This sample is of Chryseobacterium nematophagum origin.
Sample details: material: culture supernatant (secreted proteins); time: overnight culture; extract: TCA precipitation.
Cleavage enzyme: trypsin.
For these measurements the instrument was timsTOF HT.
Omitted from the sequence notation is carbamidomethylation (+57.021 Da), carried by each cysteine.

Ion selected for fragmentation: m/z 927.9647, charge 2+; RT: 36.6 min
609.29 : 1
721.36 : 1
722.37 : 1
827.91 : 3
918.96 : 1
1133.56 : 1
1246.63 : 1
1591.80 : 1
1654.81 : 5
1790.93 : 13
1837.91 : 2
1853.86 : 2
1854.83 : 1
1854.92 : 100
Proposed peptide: TVMATTDKGLDISLM[Oxidation]DK (confidence 60%)
Peak annotations:
| m/z | ion |
|---|---|
| 609.29 | y5 |
| 722.37 | y6 |
| 1654.81 | y15 |
| 827.91 | y15^2 |
| 1133.56 | b11 |
| 1246.63 | b12 |
| 918.96 | precursor-H2O^2 |
| 1854.92 | precursor |